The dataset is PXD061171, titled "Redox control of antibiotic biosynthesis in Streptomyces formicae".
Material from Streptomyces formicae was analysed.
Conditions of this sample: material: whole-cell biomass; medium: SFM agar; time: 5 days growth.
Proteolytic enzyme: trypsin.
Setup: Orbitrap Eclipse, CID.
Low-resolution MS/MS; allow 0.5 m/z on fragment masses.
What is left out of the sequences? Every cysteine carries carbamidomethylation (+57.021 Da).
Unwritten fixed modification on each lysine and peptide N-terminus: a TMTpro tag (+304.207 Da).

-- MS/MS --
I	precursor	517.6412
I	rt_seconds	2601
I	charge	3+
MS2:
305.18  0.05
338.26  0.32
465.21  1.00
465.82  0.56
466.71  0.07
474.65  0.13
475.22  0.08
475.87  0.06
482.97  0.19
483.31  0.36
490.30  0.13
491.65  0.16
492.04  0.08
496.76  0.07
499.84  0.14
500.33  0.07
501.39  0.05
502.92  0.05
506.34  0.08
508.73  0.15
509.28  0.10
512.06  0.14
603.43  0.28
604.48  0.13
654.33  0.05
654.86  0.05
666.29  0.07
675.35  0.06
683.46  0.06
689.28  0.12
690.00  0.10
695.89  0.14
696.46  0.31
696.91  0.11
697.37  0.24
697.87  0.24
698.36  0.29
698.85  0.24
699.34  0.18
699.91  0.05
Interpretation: GQLPPAPSRPAR [fairly confident]
Theoretical neutral mass: 1549.9013 Da
Mass error: +0.3 ppm
Share of listed intensity explained: 15%
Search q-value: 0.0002
Species: Streptomyces formicae
Fragment assignments: {"483.31": "b7^2", "490.30": "b2", "603.43": "b3", "604.48": "b3 M+1", "689.28": "b11^2"}